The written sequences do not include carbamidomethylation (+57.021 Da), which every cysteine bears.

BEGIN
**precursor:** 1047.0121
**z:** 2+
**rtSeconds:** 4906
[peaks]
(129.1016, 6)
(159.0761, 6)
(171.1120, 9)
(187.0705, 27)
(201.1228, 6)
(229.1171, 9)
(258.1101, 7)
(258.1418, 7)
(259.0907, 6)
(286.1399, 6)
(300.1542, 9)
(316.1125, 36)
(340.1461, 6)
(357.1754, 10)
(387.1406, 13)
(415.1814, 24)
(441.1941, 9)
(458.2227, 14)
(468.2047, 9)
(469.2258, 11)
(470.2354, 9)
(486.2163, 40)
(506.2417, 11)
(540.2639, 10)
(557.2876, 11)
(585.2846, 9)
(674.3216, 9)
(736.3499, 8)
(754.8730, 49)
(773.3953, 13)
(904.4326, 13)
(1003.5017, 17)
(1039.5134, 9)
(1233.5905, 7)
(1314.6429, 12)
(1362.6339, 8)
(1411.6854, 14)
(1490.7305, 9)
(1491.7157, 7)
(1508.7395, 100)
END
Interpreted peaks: 1508.7395: y14 | 754.8730: y14++ | 486.2163: b5 | 316.1125: b3 | 187.0705: b2 | 415.1814: b4 | 458.2227: a5 | 1411.6854: y13 | 1314.6429: y12 | 506.2417: y4 | 557.2876: a6 | 1039.5134: y9 | 229.1171: int. EV | 171.1120: int. VA | 470.2354: int. PPGFA | 300.1542: int. EVA | 585.2846: b6 | 468.2047: b5-H2O | 1490.7305: y14-H2O | 736.3499: y6 | 258.1418: y2-H2O | 1491.7157: y14-NH3 | 201.1228: int. VT | 259.0907: int. EE | 129.1016: y1-H2O | 159.0761: a2
Possible peptides:
* GEEVAVPPGFAGFVMVTEEK (very strong, 99%)
Formula: C95H145N21O30S
Theoretical neutral mass: 2092.0187 Da
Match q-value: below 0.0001
Protein match: Ribonuclease H2 subunit C (Rnaseh2c, Q9CQ18)
Residues: 70-89
Protein's organism: Mus musculus
Residues the ladder does not order: G1-E2, G9-A11, G12-V14, M15-V16, T17-K20

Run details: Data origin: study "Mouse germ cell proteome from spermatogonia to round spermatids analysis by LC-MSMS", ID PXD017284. Biological source: Mus musculus. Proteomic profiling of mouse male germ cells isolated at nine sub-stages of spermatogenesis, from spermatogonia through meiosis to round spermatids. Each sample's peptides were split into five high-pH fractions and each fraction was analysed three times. Sample details: material: male germ cells; fraction: fraction 1. Protease for the digest: trypsin. Spectra were recorded on Q Exactive HF using HCD fragmentation.